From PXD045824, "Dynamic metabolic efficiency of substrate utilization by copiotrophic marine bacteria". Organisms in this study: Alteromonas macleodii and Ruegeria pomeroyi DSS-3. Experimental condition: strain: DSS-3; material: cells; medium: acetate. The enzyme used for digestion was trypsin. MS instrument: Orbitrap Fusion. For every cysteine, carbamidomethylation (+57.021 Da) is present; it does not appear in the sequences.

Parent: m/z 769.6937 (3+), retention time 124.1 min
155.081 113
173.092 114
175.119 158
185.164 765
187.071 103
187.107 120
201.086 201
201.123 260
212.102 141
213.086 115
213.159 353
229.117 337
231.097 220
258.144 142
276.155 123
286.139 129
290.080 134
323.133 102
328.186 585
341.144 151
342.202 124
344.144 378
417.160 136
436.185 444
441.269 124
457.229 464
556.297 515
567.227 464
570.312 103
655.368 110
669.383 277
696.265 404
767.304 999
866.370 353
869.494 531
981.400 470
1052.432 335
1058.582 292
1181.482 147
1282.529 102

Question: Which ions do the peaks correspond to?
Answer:
276.155 → y2 +EK
436.185 → y3 +C
567.227 → y4 +M
696.265 → y5 +E
767.304 → y6 +A
866.370 → y7 +V
981.400 → y8 +D
1052.432 → y9 +A
1181.482 → y10 +E
1282.529 → y11 +T
213.159 → b2 +VI
328.186 → b3 +D
441.269 → b4 +L
556.297 → b5 +D
669.383 → b6 +L
258.144 → y2-H2O
185.164 → a2
155.081 → AT-H2O internal
173.092 → AT internal
187.071 → EG internal
201.086 → EA internal
201.123 → ID-CO internal
213.086 → TE-H2O internal
229.117 → ID internal
231.097 → TE internal
286.139 → VEG internal
290.080 → CE internal
342.202 → IDL internal
344.144 → DLD internal
417.160 → TEAD internal
457.229 → IDLD internal

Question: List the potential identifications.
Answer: VIDLDLVEGATEADVAEMCEK
Assignment confidence: near certain
Competing matches: n/a

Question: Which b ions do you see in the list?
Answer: b2, b3, b4, b5 and b6.